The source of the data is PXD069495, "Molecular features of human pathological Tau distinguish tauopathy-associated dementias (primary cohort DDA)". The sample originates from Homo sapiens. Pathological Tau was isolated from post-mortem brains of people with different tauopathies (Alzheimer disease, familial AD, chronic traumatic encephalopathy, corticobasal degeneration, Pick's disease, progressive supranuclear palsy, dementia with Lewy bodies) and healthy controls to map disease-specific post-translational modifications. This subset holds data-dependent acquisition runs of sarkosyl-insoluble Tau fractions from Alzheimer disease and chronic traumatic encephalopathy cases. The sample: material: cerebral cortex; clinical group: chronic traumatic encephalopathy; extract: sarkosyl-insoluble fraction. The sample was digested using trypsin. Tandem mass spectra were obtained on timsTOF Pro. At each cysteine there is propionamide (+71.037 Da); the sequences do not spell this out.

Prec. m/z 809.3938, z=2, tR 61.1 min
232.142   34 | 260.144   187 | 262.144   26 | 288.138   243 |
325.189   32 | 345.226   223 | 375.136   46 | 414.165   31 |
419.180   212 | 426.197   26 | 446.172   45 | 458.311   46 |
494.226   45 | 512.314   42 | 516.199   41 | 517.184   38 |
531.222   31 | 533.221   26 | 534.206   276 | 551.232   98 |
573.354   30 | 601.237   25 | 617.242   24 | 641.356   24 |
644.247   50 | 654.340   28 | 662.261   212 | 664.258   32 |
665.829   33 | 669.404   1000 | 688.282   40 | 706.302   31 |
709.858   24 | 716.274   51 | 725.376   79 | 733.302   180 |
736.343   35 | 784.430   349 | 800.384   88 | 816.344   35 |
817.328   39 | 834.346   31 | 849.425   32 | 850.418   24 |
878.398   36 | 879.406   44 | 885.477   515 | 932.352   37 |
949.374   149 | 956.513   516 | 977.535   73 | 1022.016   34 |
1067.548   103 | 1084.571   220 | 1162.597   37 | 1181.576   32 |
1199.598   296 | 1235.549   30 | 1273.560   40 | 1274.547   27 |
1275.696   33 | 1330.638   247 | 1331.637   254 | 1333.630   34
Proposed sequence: CLMDQATDPNILGR [secure]
Molecular formula: C66H112N20O23S2 | Precursor error: +4.9 ppm | From protein: DNA-dependent protein kinase catalytic subunit (PRKDC, P78527) | Organism: Homo sapiens | Order not shown by the fragments: C1-L2, P9-N10, G13-R14
Fragment ions:
y2+ 232.142
a2+ 260.144
b2+ 288.138
int. PNI 325.189
y3+ 345.226
int. MDQ 375.136
b3+ 419.180
int. MDQA 446.172
y4+ 458.311
b4-H2O+ 516.199
b4+ 534.206
b5-H2O+ 644.247
b5+ 662.261
y12++ 665.829
y6+ 669.404
b6-NH3+ 716.274
b6+ 733.302
y7+ 784.430
precursor-H2O++ 800.384
b7-H2O+ 816.344
b7-NH3+ 817.328
b7+ 834.346
y8+ 885.477
b8-NH3+ 932.352
b8+ 949.374
y9+ 956.513
y10-NH3+ 1067.548
y10+ 1084.571
y11-H2O+ 1181.576
y11+ 1199.598
b11+ 1273.560
y12+ 1330.638
y12+ isotope 1331.637